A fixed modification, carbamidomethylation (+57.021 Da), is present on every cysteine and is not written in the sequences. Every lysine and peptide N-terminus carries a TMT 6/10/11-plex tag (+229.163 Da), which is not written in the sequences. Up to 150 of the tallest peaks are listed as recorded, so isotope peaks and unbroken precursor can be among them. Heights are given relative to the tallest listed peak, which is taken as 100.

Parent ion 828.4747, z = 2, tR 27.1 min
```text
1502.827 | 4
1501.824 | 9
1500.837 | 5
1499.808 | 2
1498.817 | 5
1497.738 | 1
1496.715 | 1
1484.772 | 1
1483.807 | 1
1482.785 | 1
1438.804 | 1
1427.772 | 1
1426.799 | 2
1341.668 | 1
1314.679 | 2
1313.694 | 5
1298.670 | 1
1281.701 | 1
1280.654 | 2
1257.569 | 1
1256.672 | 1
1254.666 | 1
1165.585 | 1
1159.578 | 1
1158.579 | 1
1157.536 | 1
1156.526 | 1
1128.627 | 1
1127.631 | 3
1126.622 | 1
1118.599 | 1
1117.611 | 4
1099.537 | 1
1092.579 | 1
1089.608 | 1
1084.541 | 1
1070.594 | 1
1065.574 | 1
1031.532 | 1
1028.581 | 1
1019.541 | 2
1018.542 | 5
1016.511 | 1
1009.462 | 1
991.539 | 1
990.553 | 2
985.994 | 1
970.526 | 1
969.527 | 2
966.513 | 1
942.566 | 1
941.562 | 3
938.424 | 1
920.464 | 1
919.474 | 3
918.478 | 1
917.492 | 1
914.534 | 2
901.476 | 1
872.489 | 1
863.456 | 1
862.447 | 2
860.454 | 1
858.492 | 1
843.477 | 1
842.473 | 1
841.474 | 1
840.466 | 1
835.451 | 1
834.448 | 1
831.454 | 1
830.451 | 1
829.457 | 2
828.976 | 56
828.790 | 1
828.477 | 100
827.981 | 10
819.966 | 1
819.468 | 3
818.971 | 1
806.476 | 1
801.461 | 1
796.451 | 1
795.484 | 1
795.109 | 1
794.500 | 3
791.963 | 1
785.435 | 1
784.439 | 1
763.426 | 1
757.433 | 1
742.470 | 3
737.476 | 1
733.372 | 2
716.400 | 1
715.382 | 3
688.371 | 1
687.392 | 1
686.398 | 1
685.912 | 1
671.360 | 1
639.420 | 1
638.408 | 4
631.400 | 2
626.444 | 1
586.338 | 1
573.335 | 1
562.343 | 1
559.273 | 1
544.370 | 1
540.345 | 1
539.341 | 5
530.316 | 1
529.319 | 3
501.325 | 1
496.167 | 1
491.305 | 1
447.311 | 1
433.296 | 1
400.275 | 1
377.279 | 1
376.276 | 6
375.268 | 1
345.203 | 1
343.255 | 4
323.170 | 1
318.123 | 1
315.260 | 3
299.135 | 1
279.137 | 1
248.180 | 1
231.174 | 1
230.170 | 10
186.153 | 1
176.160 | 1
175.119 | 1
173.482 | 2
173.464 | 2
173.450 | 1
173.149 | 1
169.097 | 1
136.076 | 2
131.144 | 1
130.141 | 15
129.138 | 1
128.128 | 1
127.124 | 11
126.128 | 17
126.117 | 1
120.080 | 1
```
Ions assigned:
120.080,F immonium
126.117,reporter ion
126.128,reporter ion
127.124,reporter ion
128.128,reporter ion
129.138,reporter ion
130.141,reporter ion
131.144,reporter ion
136.076,Y immonium
230.170,cleaved tag
231.174,cleaved tag isotope
315.260,a1
343.255,b1
376.276,y1
377.279,y1 isotope
400.275,b2
501.325,a3
529.319,b3
539.341,y2
540.345,y2 isotope
586.338,b4
638.408,y3
687.392,a5
715.382,b5
737.476,y4
794.500,y5
819.468,parent-H2O++
819.966,parent-H2O++ isotope
828.477,parent++
828.976,parent++ isotope
862.447,b6
863.456,b6 isotope
919.474,b7
941.562,y6
942.566,y6 isotope
990.553,a8
1018.542,b8
1019.541,b8 isotope
1089.608,a9
1117.611,b9
1127.631,y8
1128.627,y8 isotope
1256.672,y9
1313.694,y10
Call: IGEGEFGVVYK
ID confidence: confident
Mods: only the fixed ones | Chemical formula: C72[13C]8H124N14[15N]2O21 | Error: +0.8 ppm | Matched intensity: 72% | Backbone bonds with an ion: 10 of 10 | Source protein: Protein kinase domain-containing protein (CHLRE_12g507750v5, A0A2K3D2U5) | Protein's organism: Chlamydomonas reinhardtii

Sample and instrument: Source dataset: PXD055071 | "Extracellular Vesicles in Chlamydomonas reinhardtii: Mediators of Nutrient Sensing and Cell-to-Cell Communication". Sample source (organism): Chlamydomonas reinhardtii. Conditions of this sample: material: extracellular vesicles from culture medium. Peptides were generated by digestion with trypsin. Instrument = Orbitrap Fusion; fragmentation = HCD.